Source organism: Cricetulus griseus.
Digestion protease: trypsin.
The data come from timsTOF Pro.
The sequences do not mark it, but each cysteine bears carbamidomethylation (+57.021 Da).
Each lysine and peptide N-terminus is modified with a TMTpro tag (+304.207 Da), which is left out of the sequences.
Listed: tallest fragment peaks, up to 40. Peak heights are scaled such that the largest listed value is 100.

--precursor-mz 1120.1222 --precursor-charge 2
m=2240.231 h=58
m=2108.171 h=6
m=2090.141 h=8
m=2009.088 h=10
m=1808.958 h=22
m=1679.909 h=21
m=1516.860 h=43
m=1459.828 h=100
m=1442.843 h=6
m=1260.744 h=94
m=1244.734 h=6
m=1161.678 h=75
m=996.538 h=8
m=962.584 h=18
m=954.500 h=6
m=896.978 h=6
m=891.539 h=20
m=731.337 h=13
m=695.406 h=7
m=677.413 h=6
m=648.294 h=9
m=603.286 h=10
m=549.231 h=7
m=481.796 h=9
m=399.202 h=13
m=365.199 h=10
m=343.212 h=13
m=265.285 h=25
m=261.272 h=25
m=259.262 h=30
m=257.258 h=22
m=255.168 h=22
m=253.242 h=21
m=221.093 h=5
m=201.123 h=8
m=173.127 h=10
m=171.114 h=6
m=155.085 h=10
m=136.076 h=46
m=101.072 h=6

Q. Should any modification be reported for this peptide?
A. No modifications to list.

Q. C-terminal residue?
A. Leucine or isoleucine, symbol L/I.

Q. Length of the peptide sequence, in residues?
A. 19 residues long.

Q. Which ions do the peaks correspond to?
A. 101.072 (Q immonium) | 136.076 (Y immonium) | 171.114 (internal-GL) | 173.127 (internal-VT-CO) | 201.123 (internal-VT) | 221.093 (internal-GY) | 677.413 (b4) | 891.539 (b6) | 962.584 (b7) | 1161.678 (b9) | 1260.744 (b10) | 1442.843 (b12-NH3) | 1459.828 (b12) | 1516.860 (b13) | 1679.909 (b14) | 1808.958 (b15) | 2009.088 (b17) | 2090.141 (b18-H2O) | 2108.171 (b18)

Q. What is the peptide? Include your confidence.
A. TGLTTLAQAVQAGYEVTVL - 0.99

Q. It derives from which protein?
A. Flavin reductase (NADPH) (Blvrb, A0A9J7JXS9), residues 15 to 33.